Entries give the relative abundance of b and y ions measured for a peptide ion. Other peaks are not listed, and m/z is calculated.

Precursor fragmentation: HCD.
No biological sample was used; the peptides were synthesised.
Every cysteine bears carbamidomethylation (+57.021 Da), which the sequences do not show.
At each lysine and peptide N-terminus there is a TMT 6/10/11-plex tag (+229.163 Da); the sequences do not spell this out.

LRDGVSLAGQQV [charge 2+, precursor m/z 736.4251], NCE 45
118.086 33 y1
246.145 15 y2
343.254 47 b1
429.256 100 b6^2
485.798 53 b7^2
499.355 29 b2
521.316 35 b8^2
549.827 27 b9^2
613.856 16 b10^2
614.382 35 b3
671.404 13 b4
770.472 15 b5
857.504 39 b6
970.588 23 b7
1041.625 17 b8
1098.647 24 b9
1226.705 4 b10

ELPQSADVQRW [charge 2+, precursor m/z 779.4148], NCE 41
205.097 5 y1
359.213 100 b1
361.198 6 y2
472.297 51 b2
489.257 6 y3
569.350 4 b3
588.325 43 y4
697.408 15 b4
703.352 4 y5
774.389 3 y6
784.440 6 b5
855.477 4 b6
861.421 10 y7
970.504 32 b7
989.480 4 y8
1086.533 27 y9
1199.617 14 y10

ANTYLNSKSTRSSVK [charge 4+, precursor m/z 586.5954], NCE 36
301.207 18 b1
376.276 100 y1
415.250 18 b2
475.344 24 y2
479.965 24 y9^3
497.298 24 y7^2
516.298 100 b3
517.979 18 y10^3
555.674 24 y11^3
562.376 35 y3
565.658 71 b11^3
594.669 18 b12^3
643.711 18 y13^3
649.408 71 y4
656.702 18 b14^3
675.893 29 b8^2
679.361 82 b4
681.725 53 y14^3
719.443 41 y9^2
769.933 18 b10^2
776.465 41 y10^2
792.445 24 b5
833.007 24 y11^2
906.488 12 b6